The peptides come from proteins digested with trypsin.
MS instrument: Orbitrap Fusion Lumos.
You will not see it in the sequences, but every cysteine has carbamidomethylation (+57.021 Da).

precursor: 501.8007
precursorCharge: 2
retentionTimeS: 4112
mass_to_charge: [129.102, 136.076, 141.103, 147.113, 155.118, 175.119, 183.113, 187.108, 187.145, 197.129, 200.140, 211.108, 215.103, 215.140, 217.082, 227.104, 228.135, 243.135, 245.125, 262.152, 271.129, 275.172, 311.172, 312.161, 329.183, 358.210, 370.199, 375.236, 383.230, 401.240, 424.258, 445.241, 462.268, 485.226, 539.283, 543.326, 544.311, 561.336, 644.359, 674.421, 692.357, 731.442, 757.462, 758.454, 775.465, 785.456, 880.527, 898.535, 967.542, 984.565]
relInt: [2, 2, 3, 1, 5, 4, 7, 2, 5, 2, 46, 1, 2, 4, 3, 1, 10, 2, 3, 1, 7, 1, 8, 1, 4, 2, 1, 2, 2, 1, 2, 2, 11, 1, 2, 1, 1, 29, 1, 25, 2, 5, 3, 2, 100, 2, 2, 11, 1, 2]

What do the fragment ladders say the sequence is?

The precursor ion at m/z 501.8007 carries charge 2+, so its neutral mass is 1001.587 Da.

We read the y series from the C-terminus, starting from water plus a proton (19.018):
y1 175.119: +156.101 = R
y2 262.152: +87.033 = S
y3 375.236: +113.084 = L/I
y4 462.268: +87.032 = S
y5 561.336: +99.068 = V
y6 674.421: +113.085 = L/I
y7 775.465: +101.044 = T
Going from the last y ion to the whole peptide (MH+): 227.13 = a gap that may be A + R, or L/I + N, or Q + V (this step gives no order)

b ions: N-terminus first, starting mass one proton (1.007):
b2 228.135: +227.128 = a gap that may be A + R, or L/I + N, or Q + V (this step gives no order)
b3 329.183: +101.048 = T

Putting the steps together: (227.128 Da)TLVSLSR. This is not a full sequence. Leu and Ile weigh the same, so both are written L.

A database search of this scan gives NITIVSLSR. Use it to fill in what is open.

- NI: calculated 227.127, observed 227.128
Total: 1001.587 Da calculated, 1001.587 Da from the precursor.

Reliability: confident, 99%
Peak annotations: {"175.119": "y1", "187.108": "internal VS", "187.145": "internal IT-CO", "197.129": "internal IT-H2O", "200.140": "a2", "211.108": "b2-NH3", "215.140": "internal IT", "228.135": "b2", "245.125": "y2-NH3", "262.152": "y2", "311.172": "b3-H2O", "329.183": "b3", "358.210": "y3-NH3", "375.236": "y3", "401.240": "internal TIVS", "424.258": "b4-H2O", "445.241": "y4-NH3", "462.268": "y4", "543.326": "y5-H2O", "544.311": "y5-NH3", "561.336": "y5", "674.421": "y6", "757.462": "y7-H2O", "775.465": "y7"}